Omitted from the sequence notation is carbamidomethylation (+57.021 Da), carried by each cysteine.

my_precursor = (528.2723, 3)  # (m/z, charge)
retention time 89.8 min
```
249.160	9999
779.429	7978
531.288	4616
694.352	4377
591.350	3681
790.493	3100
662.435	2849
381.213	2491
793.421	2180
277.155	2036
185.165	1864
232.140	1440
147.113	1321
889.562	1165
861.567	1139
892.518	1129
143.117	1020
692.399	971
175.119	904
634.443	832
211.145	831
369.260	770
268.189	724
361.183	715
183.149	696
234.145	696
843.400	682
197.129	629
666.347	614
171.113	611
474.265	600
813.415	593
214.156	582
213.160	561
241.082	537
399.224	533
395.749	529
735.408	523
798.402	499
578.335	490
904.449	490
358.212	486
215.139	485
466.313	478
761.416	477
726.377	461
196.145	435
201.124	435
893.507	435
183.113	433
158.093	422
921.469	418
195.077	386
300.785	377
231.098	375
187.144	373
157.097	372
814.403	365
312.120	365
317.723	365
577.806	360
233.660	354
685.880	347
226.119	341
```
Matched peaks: 147.113 y1, 798.402 y6, 577.806 y9^2, 241.082 b2-H2O, 312.120 b3-H2O, 231.098 a2
First choice: EEAVIDKYM[Oxidation]ELVK (probable)
PTMs: oxidation on M9
Calculated monoisotopic mass: 1581.7960 Da
Mass error: -0.6 ppm
Intensity explained: 4%
Bond coverage: 3 of 12
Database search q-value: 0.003
Stretches of unproven order: E1-V4, I5-K7, Y8-V12
Likely co-fragmented peptide: YLSTPIFSK, charge 2, m/z 528.29; its peaks: 234.145 y2, 277.155 b2, 381.213 y3, 591.350 y5, 692.399 y6, 779.429 y7, 892.518 y8

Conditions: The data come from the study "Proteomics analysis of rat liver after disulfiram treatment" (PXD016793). The biological material was derived from Rattus norvegicus. Recorded for this sample: strain: Sprague-Dawley; material: liver; treatment: disulfiram; dose: 100 mg/kg body weight; medium: standard diet; time: 12 weeks. The enzyme used for digestion was trypsin. Mass spectrometer Q Exactive, fragmentation HCD.